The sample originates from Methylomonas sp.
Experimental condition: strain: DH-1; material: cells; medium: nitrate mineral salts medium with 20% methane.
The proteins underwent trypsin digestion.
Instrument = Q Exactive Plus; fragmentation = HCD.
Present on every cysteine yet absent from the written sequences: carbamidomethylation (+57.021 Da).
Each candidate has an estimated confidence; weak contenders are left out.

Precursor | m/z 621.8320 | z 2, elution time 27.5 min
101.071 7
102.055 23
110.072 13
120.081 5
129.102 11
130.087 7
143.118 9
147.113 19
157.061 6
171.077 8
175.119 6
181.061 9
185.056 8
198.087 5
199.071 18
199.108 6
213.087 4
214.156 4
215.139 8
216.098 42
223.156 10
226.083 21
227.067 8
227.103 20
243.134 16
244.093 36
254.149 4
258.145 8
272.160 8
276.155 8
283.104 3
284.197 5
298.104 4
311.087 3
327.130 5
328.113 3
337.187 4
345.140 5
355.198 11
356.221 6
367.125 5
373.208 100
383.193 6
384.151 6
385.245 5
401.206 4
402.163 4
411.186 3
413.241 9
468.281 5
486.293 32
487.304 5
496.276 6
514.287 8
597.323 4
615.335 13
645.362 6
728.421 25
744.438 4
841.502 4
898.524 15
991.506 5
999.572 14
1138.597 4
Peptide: NETGILELPEK 99%
PTMs: none | Chemical formula: C54H91N13O20 | Mass error: -0.7 ppm | Bonds covered: 9 of 10 | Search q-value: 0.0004 | Precursor neutral mass: 1241.649 Da | Residues the ladder does not order: N1-E2
Matched peaks: [(147.11, "y1 +K"), (276.16, "y2 +E"), (373.21, "y3 +P"), (486.29, "y4 +L"), (615.34, "y5 +E"), (728.42, "y6 +L"), (841.50, "y7 +I"), (898.52, "y8 +G"), (999.57, "y9 +T"), (244.09, "b2 +NE"), (345.14, "b3 +T"), (402.16, "b4 +G"), (129.10, "y1-H2O"), (130.09, "y1-NH3"), (258.15, "y2-H2O"), (355.20, "y3-H2O"), (468.28, "y4-H2O"), (597.32, "y5-H2O"), (226.08, "b2-H2O"), (227.07, "b2-NH3"), (327.13, "b3-H2O"), (328.11, "b3-NH3"), (384.15, "b4-H2O"), (216.10, "a2"), (199.11, "internal PE-CO"), (215.14, "internal LE-CO"), (227.10, "internal PE"), (243.13, "internal LE"), (254.15, "internal TGI-H2O"), (272.16, "internal TGI"), (284.20, "internal GIL"), (356.22, "internal ILE"), (385.25, "internal TGIL"), (401.21, "internal ETGI"), (413.24, "internal GILE"), (102.06, "imm. E")]